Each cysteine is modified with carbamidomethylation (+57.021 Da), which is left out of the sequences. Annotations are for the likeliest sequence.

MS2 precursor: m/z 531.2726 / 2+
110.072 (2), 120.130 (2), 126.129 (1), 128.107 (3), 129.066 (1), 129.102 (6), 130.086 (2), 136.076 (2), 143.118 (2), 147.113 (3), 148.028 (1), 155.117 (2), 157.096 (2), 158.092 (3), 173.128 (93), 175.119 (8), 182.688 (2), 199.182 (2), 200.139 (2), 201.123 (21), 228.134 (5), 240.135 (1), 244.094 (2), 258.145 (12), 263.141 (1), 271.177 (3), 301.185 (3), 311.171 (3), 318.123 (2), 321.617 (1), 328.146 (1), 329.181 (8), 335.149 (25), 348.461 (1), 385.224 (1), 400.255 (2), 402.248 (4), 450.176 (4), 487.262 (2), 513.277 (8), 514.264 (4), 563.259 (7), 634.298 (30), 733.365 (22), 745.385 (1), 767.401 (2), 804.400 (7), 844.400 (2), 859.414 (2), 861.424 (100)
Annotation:
175.12	y1
335.15	y2
450.18	y3
563.26	y4
634.30	y5
733.37	y6
804.40	y7
861.42	y8
201.12	b2
258.15	b3
329.18	b4
158.09	y1-NH3
318.12	y2-NH3
844.40	y8-NH3
240.14	b3-H2O
311.17	b4-H2O
173.13	a2
301.19	a4
129.07	int(GA)
129.10	int(VG-CO)
157.10	int(VG)
228.13	int(VGA)
Match: TVGAVALDCR
Estimated probability: 0.99
PTMs: only the fixed ones; Calculated mass: 1060.5335 Da; Mass error: -2.7 ppm; Explained intensity: 86%; Termini: one end was not made by the enzyme; Residues the ladder does not order: T1-V2

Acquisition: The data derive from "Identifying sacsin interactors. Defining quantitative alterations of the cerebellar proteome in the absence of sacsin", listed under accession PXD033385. Species in the dataset: Homo sapiens and Mus musculus. Sample conditions: strain: C57BL/6; material: cerebellum; genotype: Sacs knockout; extract: whole tissue lysate (8 M urea); method: Orbitrap Exploris 480. The proteins had been digested by trypsin. Method used for fragmentation: HCD.